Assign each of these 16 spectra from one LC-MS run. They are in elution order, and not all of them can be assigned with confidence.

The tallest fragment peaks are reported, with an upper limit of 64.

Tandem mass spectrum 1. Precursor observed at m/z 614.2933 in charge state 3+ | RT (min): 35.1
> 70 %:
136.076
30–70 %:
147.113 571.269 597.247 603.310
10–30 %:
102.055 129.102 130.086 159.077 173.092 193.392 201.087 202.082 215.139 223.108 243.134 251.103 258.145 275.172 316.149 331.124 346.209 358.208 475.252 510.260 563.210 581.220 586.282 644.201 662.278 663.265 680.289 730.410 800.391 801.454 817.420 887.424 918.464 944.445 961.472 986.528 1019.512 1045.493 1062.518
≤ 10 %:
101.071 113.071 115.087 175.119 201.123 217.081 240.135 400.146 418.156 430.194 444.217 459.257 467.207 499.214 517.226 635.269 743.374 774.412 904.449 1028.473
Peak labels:
136.08: immonium Y
147.11: y1
603.31: y5
223.11: a2
680.29: b6
961.47: y9
129.10: y1-H2O
1062.52: y10
944.45: y9-NH3
1045.49: y10-NH3
475.25: y4
130.09: y1-NH3
581.22: b5
800.39: y7-NH3
346.21: y3
662.28: b6-H2O
251.10: b2
202.08: int. SN
586.28: y5-NH3
159.08: int. TG
663.27: b6-NH3
817.42: y7
275.17: y2
173.09: int. EA-CO
201.09: int. EA
887.42: y8-NH3
102.06: immonium E
258.15: y2-NH3
563.21: b5-H2O
331.12: int. NSE
316.15: int. SEV
201.12: int. VT
430.19: int. NSEV
904.45: y8
418.16: int. SNSE
101.07: immonium Q
444.22: y8-NH3++
743.37: y6-NH3
217.08: int. SE
Proposed sequence: YSNSEVVTGSGR[Deamidated]QEAQK
Match confidence: high
Close rivals: YSNSEVVTGSGRQ[Deamidated]EAQK (very low)
Elemental formula: C75H121N23O31 | Precursor mass error: -1.0 ppm | Explained intensity: 67% | Cleavages seen: 12 of 16
Likely interfering peptide: LEGQATAVTPNK/2 at m/z 614.83, with b2 243.13, y3 358.21, y4 459.26, y7 730.41, y10 986.53

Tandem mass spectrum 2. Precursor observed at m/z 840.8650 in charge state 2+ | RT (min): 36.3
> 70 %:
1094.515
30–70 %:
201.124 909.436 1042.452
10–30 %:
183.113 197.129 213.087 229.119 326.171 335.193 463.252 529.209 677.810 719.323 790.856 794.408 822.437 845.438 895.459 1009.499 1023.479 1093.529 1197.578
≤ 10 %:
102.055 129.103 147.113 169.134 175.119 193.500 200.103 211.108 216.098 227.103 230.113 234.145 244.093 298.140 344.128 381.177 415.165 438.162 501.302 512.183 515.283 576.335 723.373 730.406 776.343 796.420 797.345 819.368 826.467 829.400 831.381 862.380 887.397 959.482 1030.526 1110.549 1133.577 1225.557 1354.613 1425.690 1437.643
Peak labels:
1094.52: y11
909.44: y9
201.12: y2-NH3
1023.48: y10
719.32: y14++
845.44: y9-CH4SO
529.21: int. PDMAN
438.16: b4-H2O
244.09: b2
344.13: int. PDM
147.11: y1
129.10: y1-H2O
415.17: int. PDMA
959.48: y10-CH4SO
776.34: y15++
102.06: a1
1437.64: y14
1225.56: y12
216.10: a2
Proposed sequence: ENPDMANPSAM[Oxidation]STTAK
Match confidence: high
Elemental formula: C66H109N19O28S2 | Precursor mass error: +1.4 ppm | Explained intensity: 43% | Cleavages seen: 7 of 15

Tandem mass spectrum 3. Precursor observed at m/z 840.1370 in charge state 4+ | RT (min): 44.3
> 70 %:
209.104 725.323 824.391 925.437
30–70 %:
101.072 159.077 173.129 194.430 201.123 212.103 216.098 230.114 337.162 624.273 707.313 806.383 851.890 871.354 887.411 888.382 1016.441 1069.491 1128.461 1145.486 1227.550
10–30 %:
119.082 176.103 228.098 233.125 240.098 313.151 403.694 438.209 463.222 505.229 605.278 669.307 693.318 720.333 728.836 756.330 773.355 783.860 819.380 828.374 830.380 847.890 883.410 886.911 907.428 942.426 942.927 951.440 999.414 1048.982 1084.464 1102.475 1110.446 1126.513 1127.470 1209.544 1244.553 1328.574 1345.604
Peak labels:
824.39: b8
209.10: b2
725.32: b7
925.44: b9
1145.49: y10
230.11: int. QT
806.38: b8-H2O
1128.46: y10-NH3
707.31: b7-H2O
624.27: b6
201.12: int. TV
159.08: int. TG
1069.49: b11
173.13: int. TV-CO
101.07: immonium Q
337.16: b3
851.89: y16++
1016.44: y9
212.10: int. QT-H2O
888.38: y8
887.41: y17++
1227.55: b13
871.35: y8-NH3
1126.51: b12
999.41: y9-NH3
942.93: b20++
907.43: b9-H2O
1127.47: y10-H2O
1244.55: y11
828.37: b17++
403.69: b8-H2O++
1048.98: b22-NH3++
463.22: b9++
951.44: y18++
1328.57: y12-NH3
728.84: b15++
783.86: b16-H2O++
756.33: y7-NH3
773.36: y7
883.41: b19-H2O++
942.43: y18-H2O++
605.28: b13-H2O++
1209.54: b13-H2O
847.89: b18-H2O++
438.21: b4
1345.60: y12
819.38: b17-H2O++
720.33: b15-NH3++
Proposed sequence: AHQTGETVTGSGTQTQAGATQTVEQDSSHQ[Deamidated]TGR
Match confidence: high
Elemental formula: C132H213N45O58 | Precursor mass error: +2.6 ppm | Explained intensity: 82% | Cleavages seen: 20 of 32

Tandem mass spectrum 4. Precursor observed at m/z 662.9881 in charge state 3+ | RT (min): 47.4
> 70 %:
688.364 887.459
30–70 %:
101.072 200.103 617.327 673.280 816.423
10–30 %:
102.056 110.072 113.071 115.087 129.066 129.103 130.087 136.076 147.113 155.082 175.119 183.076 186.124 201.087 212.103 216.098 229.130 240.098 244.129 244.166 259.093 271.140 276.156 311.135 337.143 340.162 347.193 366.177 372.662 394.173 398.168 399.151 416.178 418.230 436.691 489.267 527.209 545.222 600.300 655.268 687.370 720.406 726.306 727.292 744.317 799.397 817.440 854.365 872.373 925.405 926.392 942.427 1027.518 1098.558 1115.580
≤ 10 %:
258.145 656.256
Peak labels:
887.46: y9
688.36: y7
816.42: y8
200.10: int. QA
101.07: a1
673.28: b6
617.33: y6
489.27: y5
147.11: y1
201.09: int. AE
799.40: y8-NH3
418.23: y4
347.19: y3
129.10: y1-H2O
1098.56: y11-NH3
655.27: b6-H2O
744.32: b7
1027.52: y10-NH3
102.06: immonium E
727.29: b7-NH3
545.22: b5
399.15: b4-NH3
229.13: int. AR[Deamidated]
726.31: b7-H2O
271.14: int. AQA
854.37: b8-H2O
527.21: b5-H2O
276.16: y2
398.17: b4-H2O
926.39: b9-NH3
872.37: b8
259.09: int. EE
1115.58: y11
216.10: b2
130.09: y1-NH3
183.08: int. AE-H2O
925.41: b9-H2O
416.18: b4
600.30: y6-NH3
258.15: y2-H2O
656.26: b6-NH3
Proposed sequence: QSAEEQAQAR[Deamidated]AQAQAAAEK
Match confidence: very high
Elemental formula: C79H131N27O33 | Precursor mass error: +1.1 ppm | Explained intensity: 75% | Cleavages seen: 15 of 18

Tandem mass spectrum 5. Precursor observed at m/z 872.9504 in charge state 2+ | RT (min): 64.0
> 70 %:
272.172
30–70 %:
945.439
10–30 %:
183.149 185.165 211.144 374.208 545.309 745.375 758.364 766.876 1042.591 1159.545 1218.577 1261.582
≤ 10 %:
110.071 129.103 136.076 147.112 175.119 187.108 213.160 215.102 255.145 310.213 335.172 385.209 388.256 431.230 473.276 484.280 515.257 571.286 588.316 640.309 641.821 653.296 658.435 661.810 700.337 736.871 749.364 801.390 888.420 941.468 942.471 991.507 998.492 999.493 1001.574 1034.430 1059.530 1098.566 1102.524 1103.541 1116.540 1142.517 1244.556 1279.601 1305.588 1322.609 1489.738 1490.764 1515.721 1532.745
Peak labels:
272.17: y2
945.44: y9
766.88: y14++
211.14: int. IP
183.15: int. IP-CO
758.36: y14-NH3++
185.17: a2
1159.55: y11
374.21: int. PLY
1322.61: y12
175.12: y1
213.16: b2
1532.75: y14
1305.59: y12-NH3
1142.52: y11-NH3
888.42: y8
310.21: b3
700.34: y6
1102.52: y10
801.39: y7
661.81: y12++
431.23: int. PLYG
136.08: immonium Y
588.32: int. PLYGR[Deamidated]
653.30: y12-NH3++
1515.72: y14-NH3
515.26: y4
255.15: y2-NH3
Proposed sequence: VIPLYGR[Deamidated]GSTGQQDPR
Match confidence: very high
Elemental formula: C75H121N23O25 | Precursor mass error: -2.4 ppm | Explained intensity: 67% | Cleavages seen: 12 of 15

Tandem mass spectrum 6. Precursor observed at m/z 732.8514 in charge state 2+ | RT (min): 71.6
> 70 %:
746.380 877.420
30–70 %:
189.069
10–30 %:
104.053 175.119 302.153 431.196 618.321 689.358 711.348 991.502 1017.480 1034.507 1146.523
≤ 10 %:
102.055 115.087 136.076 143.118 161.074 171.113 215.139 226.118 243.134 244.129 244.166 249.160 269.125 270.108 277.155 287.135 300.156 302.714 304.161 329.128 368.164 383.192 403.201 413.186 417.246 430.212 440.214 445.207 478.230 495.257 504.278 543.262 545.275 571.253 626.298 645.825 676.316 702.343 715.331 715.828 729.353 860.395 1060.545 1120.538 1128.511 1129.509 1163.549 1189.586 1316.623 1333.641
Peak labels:
877.42: y8
746.38: y7
189.07: b2
302.15: b3
1017.48: y9-NH3
1034.51: y9
1146.52: y10-NH3
431.20: b4
104.05: immonium M
689.36: y6
618.32: y5
175.12: y1
243.13: int. LE
300.16: int. GLE
504.28: y4
1163.55: y10
571.25: b5-NH3
403.20: a4
171.11: int. GL
215.14: int. LE-CO
1316.62: y12-NH3
143.12: int. GL-CO
304.16: y2
417.25: y3
287.14: y2-NH3
729.35: y7-NH3
860.40: y8-NH3
161.07: a2
413.19: b4-H2O
102.06: immonium E
430.21: y8-H2O++
Proposed sequence: MGLER[Deamidated]MGANSLER
Match confidence: very high
Elemental formula: C58H101N19O21S2 | Precursor mass error: +1.5 ppm | Explained intensity: 75% | Cleavages seen: 11 of 12

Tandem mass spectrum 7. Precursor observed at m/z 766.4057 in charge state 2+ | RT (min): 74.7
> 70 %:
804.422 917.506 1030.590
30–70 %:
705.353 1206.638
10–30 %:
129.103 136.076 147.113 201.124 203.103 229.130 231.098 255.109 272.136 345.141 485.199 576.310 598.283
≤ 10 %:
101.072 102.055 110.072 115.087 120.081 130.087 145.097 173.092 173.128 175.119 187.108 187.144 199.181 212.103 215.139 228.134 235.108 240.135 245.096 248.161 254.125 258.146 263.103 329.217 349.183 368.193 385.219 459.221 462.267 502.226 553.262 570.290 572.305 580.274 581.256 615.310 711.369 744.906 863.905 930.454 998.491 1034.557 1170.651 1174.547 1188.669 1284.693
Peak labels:
917.51: y8
804.42: y7
1030.59: y9
705.35: y6
231.10: b2
485.20: b4-NH3
203.10: a2
576.31: y5
272.14: int. NR[Deamidated]
201.12: int. LS
598.28: b5-NH3
345.14: b3
349.18: y3
175.12: y1
502.23: b4
1284.69: y11-NH3
1170.65: y10-NH3
228.13: int. NL
173.13: int. LS-CO
462.27: y4
711.37: b6-NH3
385.22: int. NR[Deamidated]L
102.06: immonium E
615.31: b5
Proposed sequence: TENR[Deamidated]LIVENLSSR
Match confidence: very high
Elemental formula: C63H110N20O24 | Precursor mass error: -2.2 ppm | Explained intensity: 61% | Cleavages seen: 10 of 12

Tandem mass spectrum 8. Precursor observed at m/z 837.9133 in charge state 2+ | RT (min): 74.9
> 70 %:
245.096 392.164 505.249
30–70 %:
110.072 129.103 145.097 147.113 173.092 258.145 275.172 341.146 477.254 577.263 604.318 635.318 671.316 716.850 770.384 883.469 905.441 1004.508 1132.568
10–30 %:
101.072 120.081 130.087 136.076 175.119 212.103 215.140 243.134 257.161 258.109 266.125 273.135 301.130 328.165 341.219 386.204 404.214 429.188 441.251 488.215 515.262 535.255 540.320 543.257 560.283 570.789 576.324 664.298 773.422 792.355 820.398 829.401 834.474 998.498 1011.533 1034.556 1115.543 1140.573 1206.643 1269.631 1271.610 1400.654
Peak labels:
770.38: b6
635.32: y10++
110.07: immonium H
1132.57: y9
905.44: y7
1004.51: y8
129.10: y1-H2O
671.32: b5
147.11: y1
258.15: y2-NH3
716.85: y11++
275.17: y2
883.47: b7
243.13: b2
543.26: b4
136.08: immonium Y
535.26: y4
301.13: int. YH
1140.57: b9
792.36: y6
515.26: a4
341.22: int. QVI
215.14: a2
130.09: y1-NH3
829.40: prec-NH3++
101.07: immonium Q
257.16: y2-H2O
664.30: y5
1115.54: y9-NH3
1400.65: b11
258.11: int. QQ[Deamidated]
386.20: y3-H2O
266.13: int. HQ
429.19: int. YHQ
1269.63: y10
273.14: int. YH-CO
404.21: y3
1271.61: b10
570.79: b9++
1011.53: b8
Proposed sequence: LEYHQVIQQ[Deamidated]MEQK
Match confidence: very high
Elemental formula: C73H115N19O24S | Precursor mass error: +2.2 ppm | Explained intensity: 59% | Cleavages seen: 11 of 12

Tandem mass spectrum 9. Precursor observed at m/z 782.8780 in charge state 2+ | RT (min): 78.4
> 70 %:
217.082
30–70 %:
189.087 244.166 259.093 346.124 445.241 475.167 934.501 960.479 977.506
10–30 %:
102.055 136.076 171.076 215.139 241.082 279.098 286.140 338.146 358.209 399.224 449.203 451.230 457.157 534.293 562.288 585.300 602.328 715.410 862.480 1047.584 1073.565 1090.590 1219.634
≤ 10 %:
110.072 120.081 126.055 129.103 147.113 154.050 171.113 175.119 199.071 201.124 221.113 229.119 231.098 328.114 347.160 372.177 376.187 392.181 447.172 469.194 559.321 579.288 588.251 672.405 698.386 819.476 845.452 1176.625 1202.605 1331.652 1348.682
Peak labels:
217.08: b2
189.09: a2
475.17: b4
977.51: y8
445.24: y4
346.12: b3
259.09: int. EE
244.17: y2
960.48: y8-NH3
1090.59: y9
715.41: y6
862.48: y7
602.33: y5
358.21: y3
1073.57: y9-NH3
241.08: int. EE-H2O
457.16: b4-H2O
1219.63: y10
102.06: immonium E
585.30: y5-NH3
328.11: b3-H2O
201.12: int. ID-CO
845.45: y7-NH3
229.12: int. ID
1202.61: y10-NH3
120.08: immonium F
231.10: int. EE-CO
147.11: y1
376.19: int. IDF
698.39: y6-NH3
447.17: a4
1331.65: y11-NH3
129.10: y1-H2O
372.18: int. EEI
588.25: b5
199.07: b2-H2O
1348.68: y11
Proposed sequence: SEEEIDFLR[Deamidated]SNPK
Match confidence: high
Close rivals: SEEEIDFLRSN[Deamidated]PK (very low)
Elemental formula: C67H105N17O26 | Precursor mass error: -0.1 ppm | Explained intensity: 72% | Cleavages seen: 11 of 12

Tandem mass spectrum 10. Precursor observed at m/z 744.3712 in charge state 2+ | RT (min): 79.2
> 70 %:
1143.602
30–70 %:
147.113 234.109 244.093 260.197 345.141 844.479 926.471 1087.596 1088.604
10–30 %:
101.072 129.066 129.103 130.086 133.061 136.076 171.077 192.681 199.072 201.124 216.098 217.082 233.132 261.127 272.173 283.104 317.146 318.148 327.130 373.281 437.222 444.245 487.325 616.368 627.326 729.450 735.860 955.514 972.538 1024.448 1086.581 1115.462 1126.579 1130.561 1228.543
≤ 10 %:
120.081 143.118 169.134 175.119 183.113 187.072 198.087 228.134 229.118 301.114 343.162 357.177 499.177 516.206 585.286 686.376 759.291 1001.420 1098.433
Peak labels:
1143.60: y10
147.11: y1
345.14: b3
844.48: y7
244.09: int. NQ[Deamidated]
260.20: y2
130.09: y1-NH3
487.33: y4
616.37: y5
129.10: y1-H2O
729.45: y6
972.54: y8
201.12: int. DL-CO
101.07: immonium Q
1086.58: y9
216.10: b2
1228.54: b11
1115.46: b10
199.07: b2-NH3
735.86: prec-NH3++
955.51: y8-NH3
373.28: y3
317.15: a3
327.13: b3-H2O
1126.58: y10-NH3
228.13: int. NL
516.21: b5
759.29: b7
357.18: int. QDL
187.07: int. Q[Deamidated]G
198.09: b2-H2O
229.12: int. DL
301.11: int. NQ[Deamidated]G
499.18: b5-NH3
1001.42: b9
1098.43: b10-NH3
Proposed sequence: TNQ[Deamidated]GNQDLENLIK
Match confidence: low
Close rivals: TN[Deamidated]QGNQDLENLIK (low)

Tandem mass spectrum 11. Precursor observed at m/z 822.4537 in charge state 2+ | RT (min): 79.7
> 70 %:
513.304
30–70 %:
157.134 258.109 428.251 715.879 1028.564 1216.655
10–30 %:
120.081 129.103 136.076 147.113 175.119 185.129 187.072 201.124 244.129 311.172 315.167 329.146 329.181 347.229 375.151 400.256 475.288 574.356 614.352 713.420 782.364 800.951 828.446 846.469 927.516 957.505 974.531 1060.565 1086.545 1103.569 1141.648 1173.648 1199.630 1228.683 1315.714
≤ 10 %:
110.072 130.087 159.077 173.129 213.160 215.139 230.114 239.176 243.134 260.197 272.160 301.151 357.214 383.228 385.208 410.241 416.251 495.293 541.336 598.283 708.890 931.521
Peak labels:
1216.66: y10
157.13: a2
428.25: b5
1103.57: y9
244.13: int. SGV
315.17: int. VQS
400.26: a5
185.13: b2
974.53: y8
347.23: y3
1315.71: y11
1199.63: y10-NH3
311.17: b4-H2O
147.11: y1
329.18: b4
475.29: y4
1086.55: y9-NH3
129.10: y1-H2O
574.36: y5
957.51: y8-NH3
846.47: y7
410.24: b5-H2O
130.09: y1-NH3
357.21: int. LSGV
272.16: b3
541.34: b6
260.20: y2
Proposed sequence: ALSGVLEQDR[Deamidated]VQSLK
Match confidence: moderate
Close rivals: ALSGVLEQDRVQ[Deamidated]SLK (very low)

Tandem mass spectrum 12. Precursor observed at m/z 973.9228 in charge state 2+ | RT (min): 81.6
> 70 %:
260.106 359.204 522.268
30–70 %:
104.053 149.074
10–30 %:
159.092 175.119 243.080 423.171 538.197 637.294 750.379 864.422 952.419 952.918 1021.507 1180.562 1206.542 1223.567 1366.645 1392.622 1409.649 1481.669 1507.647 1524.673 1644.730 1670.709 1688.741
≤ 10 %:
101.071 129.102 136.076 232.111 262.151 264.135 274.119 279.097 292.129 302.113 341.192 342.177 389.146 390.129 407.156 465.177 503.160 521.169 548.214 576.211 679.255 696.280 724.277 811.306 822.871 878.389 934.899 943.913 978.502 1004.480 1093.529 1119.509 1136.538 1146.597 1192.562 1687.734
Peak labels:
260.11: b2
359.20: y3
522.27: y4
104.05: immonium M
864.42: y7
1223.57: y10
1206.54: y10-NH3
637.29: y5
159.09: immonium W
538.20: b4
243.08: b2-NH3
1670.71: y13-NH3
175.12: y1
1507.65: y12-NH3
423.17: b3
1409.65: y11
750.38: y6
1392.62: y11-NH3
1524.67: y12
1688.74: y13 iso1
1021.51: y8
136.08: immonium Y
1136.54: y9
1687.73: y13
1119.51: y9-NH3
407.16: int. QYD
696.28: a5
465.18: int. YDW
1004.48: y8-NH3
389.15: int. DWS
724.28: b5
342.18: y3-NH3
521.17: b4-NH3
302.11: int. DW
101.07: immonium Q
232.11: a2
262.15: y2
292.13: int. QY
279.10: int. YD
274.12: int. WS
811.31: b6
341.19: y3-H2O
264.14: int. QY-CO
Proposed sequence: MQYDWSDR[Deamidated]NLDYPSR
Match confidence: low
Close rivals: MQYDWSDRN[Deamidated]LDYPSR (very low)

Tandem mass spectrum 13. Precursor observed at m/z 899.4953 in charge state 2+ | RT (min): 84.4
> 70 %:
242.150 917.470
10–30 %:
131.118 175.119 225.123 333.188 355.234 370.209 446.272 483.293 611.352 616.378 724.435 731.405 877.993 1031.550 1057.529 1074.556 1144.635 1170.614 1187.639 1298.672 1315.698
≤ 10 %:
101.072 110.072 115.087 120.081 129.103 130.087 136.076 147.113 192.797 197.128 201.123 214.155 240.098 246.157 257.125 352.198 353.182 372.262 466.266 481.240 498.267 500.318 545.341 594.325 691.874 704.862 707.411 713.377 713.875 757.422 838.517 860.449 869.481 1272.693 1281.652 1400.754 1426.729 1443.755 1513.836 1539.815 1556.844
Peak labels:
242.15: b2
917.47: y9
333.19: y3
370.21: int. QIQ
355.23: b3
446.27: y4
1057.53: y10-NH3
1074.56: y10
483.29: b4
616.38: y6
1187.64: y11
611.35: b5
731.41: y7
175.12: y1
1298.67: y12-NH3
225.12: b2-NH3
1170.61: y11-NH3
1315.70: y12
724.44: b6
1426.73: y13-NH3
594.33: y11++
1443.76: y13
257.13: int. QQ
860.45: y8
1539.82: y14-NH3
214.16: a2
101.07: immonium Q
545.34: y5
1556.84: y14
246.16: y2
466.27: b4-NH3
707.41: b6-NH3
201.12: int. IS
713.88: y13-NH3++
498.27: int. QIQQ
713.38: y13-H2O++
Proposed sequence: IQIQQLR[Deamidated]GEDAVISAR
Match confidence: very high
Elemental formula: C76H132N24O26 | Precursor mass error: +0.9 ppm | Explained intensity: 76% | Cleavages seen: 14 of 15

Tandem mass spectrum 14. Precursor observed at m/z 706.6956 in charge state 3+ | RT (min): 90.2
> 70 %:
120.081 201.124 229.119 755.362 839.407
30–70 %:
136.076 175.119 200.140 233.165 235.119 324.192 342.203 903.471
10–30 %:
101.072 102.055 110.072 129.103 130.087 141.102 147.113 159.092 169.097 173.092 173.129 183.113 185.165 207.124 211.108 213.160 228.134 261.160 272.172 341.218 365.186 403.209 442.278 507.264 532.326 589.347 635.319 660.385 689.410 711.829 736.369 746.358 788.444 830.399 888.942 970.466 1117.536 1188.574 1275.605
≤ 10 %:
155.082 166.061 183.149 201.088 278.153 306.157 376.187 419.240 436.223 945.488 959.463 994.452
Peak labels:
839.41: y17++
201.12: a2
755.36: y15++
229.12: b2
120.08: immonium F
342.20: b3
235.12: int. PH
324.19: b3-H2O
1275.61: y13
147.11: y1
129.10: y1-H2O
185.17: int. VL-CO
110.07: immonium H
888.94: y18++
746.36: y15-H2O++
213.16: int. VL
970.47: y10
102.06: a1
635.32: y7
1188.57: y12
736.37: y8
211.11: b2-H2O
365.19: y3
169.10: int. PA
1117.54: y11
403.21: int. PAPH
130.09: y1-NH3
830.40: y17-H2O++
507.26: y5
207.12: int. PH-CO
141.10: int. PA-CO
278.15: y2
306.16: int. APH
945.49: y19++
436.22: y4
Proposed sequence: EVLVPAPHSAFSFTGAAASMK
Match confidence: very high
Elemental formula: C96H148N24O28S | Precursor mass error: +1.6 ppm | Explained intensity: 65% | Cleavages seen: 15 of 20

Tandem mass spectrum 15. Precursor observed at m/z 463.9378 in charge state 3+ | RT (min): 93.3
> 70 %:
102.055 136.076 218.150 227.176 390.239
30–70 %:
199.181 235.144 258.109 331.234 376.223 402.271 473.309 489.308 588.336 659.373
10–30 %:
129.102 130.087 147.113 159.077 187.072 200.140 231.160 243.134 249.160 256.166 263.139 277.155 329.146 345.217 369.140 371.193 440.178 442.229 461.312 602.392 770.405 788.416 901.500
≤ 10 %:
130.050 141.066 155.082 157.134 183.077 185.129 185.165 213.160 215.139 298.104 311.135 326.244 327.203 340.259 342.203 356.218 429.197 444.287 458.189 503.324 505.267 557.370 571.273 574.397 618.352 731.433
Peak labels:
390.24: b3
102.06: immonium E
227.18: b2
218.15: y2
136.08: immonium Y
588.34: y6
659.37: y7
473.31: y5
489.31: b4
235.14: int. YV-CO
199.18: a2
402.27: y4
258.11: int. ADA
331.23: y3
376.22: int. LYV
263.14: int. YV
147.11: y1
329.15: int. ADAA
788.42: y8
187.07: int. AD
461.31: a4
277.16: int. LY
129.10: y1-H2O
901.50: y9
243.13: int. LE
159.08: int. AD-CO
770.41: y8-H2O
130.09: y1-NH3
371.19: int. DAAI
200.14: y2-H2O
602.39: b5
256.17: int. AAI
249.16: int. LY-CO
213.16: int. VL
185.13: int. AI
574.40: a5
185.17: int. VL-CO
157.13: int. AI-CO
505.27: int. YVLE
731.43: b6
215.14: int. LE-CO
429.20: int. LEAD
327.20: int. AAIA
342.20: int. VLE
Proposed sequence: LLYVLEADAAIAK
Match confidence: very high
Elemental formula: C65H108N14O19 | Precursor mass error: +0.0 ppm | Explained intensity: 89% | Cleavages seen: 11 of 12

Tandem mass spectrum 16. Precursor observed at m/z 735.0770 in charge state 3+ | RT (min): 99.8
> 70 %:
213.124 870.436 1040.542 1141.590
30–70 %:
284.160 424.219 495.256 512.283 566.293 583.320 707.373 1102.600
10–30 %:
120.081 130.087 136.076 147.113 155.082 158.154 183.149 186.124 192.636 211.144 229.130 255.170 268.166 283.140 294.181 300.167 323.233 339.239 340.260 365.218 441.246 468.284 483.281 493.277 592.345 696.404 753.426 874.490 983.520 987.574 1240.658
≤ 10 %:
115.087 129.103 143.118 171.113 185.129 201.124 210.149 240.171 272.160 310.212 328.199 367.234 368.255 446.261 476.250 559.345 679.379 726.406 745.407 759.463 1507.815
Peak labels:
1141.59: y10
870.44: y7
1040.54: y9
707.37: y6
268.17: int. LGP
592.35: y5
493.28: y4
1240.66: y11
365.22: y3
147.11: y1
983.52: y8
136.08: immonium Y
294.18: y2
183.15: int. PL-CO
120.08: immonium F
211.14: int. PL
155.08: int. GP
186.12: a2
130.09: y1-NH3
468.28: int. PLVTG
171.11: int. VA
129.10: y1-H2O
367.23: int. GPLV
201.12: int. VT
143.12: int. VA-CO
310.21: int. PLV
1507.82: y14
185.13: int. AL
476.25: y4-NH3
272.16: int. TGL
745.41: y14-H2O++
Proposed sequence: [Carbamyl]-AVARAALGPLVTGLYDVQAFK
Match confidence: very high
Elemental formula: C101H163N27O28 | Precursor mass error: -3.1 ppm | Explained intensity: 49% | Cleavages seen: 12 of 20

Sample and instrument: The sample originates from Homo sapiens. Digestion of the proteins employed trypsin. Ions fragmented via HCD.